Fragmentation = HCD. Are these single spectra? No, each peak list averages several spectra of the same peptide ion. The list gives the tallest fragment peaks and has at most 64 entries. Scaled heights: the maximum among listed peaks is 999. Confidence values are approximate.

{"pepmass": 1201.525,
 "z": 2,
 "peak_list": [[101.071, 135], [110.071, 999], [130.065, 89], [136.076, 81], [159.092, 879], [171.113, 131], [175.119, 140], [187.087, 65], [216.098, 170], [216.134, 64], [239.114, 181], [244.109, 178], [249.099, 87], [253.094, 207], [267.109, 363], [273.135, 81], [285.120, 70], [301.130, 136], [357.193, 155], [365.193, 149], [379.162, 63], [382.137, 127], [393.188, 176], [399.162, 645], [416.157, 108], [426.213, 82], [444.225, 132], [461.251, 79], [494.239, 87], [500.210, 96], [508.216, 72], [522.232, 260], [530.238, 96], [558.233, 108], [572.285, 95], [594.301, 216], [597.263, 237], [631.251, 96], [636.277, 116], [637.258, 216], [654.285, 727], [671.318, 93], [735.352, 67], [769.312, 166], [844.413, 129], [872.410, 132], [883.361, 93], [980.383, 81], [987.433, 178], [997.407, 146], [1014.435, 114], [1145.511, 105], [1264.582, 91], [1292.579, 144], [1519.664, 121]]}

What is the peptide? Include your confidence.
LGWSQYHDTGFINNN(+0.98)GPTHEN
Certainty: 99%

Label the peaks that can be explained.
{"110.07": "Imm-H", "159.09": "Imm-W", "654.29": "y6", "399.16": "y3", "267.11": "internal HE", "597.26": "y5", "637.26": "y6-NH3", "253.09": "internal HD", "239.11": "internal TH", "987.43": "b8", "244.11": "internal GW", "393.19": "internal GPTH", "216.10": "internal SQ", "769.31": "y7", "357.19": "b3", "997.41": "y9", "1292.58": "b11", "301.13": "internal YH", "101.07": "Imm-Q", "444.23": "b4", "872.41": "b7", "171.11": "b2", "844.41": "a7", "382.14": "y3-NH3", "636.28": "y6-H2O", "1014.44": "y18-H2O++", "416.16": "internal YHD", "1145.51": "b10", "500.21": "y4", "572.29": "b5", "883.36": "y8", "1264.58": "a11", "249.10": "internal HE-H2O", "426.21": "b4-H2O", "136.08": "Imm-Y", "273.14": "internal YH-CO", "980.38": "y9-NH3", "735.35": "b6", "379.16": "internal SQY"}

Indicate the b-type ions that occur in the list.
b2, b3, b4, b5, b6, b7, b8, b10 and b11.

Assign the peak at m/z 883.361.
Ion y8 is the peak at m/z 883.361: the last 8 residues (NNGPTHEN), charge 1+.

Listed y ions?
y3, y4, y5, y6, y7, y8 and y9.